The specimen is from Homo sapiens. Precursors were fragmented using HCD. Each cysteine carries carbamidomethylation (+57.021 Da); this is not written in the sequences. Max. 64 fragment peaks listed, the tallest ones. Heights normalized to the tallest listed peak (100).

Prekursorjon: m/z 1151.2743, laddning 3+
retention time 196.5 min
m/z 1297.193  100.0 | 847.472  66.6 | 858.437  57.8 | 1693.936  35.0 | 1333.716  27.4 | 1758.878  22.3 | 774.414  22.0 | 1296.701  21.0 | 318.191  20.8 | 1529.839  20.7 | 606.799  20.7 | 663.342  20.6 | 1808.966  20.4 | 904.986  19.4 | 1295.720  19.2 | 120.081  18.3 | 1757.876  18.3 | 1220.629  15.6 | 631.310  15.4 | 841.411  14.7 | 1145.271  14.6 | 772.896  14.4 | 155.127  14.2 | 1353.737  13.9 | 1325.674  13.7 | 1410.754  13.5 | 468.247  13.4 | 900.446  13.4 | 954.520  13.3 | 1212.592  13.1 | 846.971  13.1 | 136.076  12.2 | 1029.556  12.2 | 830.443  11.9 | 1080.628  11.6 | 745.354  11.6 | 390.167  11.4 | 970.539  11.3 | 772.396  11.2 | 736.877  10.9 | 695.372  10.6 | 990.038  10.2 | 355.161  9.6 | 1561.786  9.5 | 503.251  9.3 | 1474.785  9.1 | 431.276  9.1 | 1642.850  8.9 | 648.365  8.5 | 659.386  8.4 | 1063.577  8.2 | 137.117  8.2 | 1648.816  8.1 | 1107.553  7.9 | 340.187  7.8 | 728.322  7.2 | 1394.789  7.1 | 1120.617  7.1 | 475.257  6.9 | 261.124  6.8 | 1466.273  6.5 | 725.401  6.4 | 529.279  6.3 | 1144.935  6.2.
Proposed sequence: MQ[Deamidated]KLELNHSELIQQSQVLWRMIAELKER 0.50; alternatively MQKLELN[Deamidated]HSELIQQSQVLWRMIAELKER 0.10
Precursor neutral mass: 3450.801 Da
Fragment assignments, taking the likeliest candidate: b7 858.437 | b5 631.310 | b7-NH3 841.411 | parent-H2O³⁺ 1145.271 | a7 830.443